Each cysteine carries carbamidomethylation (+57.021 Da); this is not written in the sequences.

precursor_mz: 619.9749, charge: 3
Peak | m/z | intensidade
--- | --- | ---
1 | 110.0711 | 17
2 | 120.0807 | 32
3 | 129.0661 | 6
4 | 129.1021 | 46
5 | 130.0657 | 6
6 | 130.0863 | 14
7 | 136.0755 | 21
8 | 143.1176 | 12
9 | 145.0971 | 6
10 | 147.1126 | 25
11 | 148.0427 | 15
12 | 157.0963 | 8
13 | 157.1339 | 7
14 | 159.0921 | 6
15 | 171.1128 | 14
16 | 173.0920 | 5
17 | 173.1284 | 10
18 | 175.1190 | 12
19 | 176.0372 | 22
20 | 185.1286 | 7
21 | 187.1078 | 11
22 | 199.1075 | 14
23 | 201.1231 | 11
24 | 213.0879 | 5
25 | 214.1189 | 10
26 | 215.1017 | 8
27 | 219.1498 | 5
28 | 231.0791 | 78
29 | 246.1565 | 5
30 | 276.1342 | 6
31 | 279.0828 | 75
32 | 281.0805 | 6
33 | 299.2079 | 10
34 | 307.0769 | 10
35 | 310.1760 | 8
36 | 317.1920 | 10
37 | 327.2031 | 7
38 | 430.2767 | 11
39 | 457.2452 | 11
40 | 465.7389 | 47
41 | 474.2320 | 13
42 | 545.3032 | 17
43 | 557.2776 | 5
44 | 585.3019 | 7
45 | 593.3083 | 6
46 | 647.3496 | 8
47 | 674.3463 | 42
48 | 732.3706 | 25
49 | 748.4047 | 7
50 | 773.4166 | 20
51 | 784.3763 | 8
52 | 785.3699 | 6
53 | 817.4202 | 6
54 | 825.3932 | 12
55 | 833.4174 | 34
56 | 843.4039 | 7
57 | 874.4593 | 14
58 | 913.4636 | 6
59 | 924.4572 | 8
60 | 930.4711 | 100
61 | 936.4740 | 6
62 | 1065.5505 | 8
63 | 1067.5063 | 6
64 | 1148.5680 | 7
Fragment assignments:
mz,ion
129.1021,a2
157.0963,b2
175.1190,y1
214.1189,b3
246.1565,y2
299.2079,a4
317.1920,y3
327.2031,b4
430.2767,y4
545.3032,y5
674.3463,y6
773.4166,y7
874.4593,y8
1067.5063,b11-H2O
Shortlist:
1. GVGIIS[+27.9949]EGNETVEDIAAR, 80%
Measured neutral mass: 1856.903 Da

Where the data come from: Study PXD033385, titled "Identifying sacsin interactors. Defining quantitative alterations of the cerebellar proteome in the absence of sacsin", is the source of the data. Organisms in this study: Homo sapiens and Mus musculus. The protease used was trypsin. Tandem mass spectra were obtained by HCD.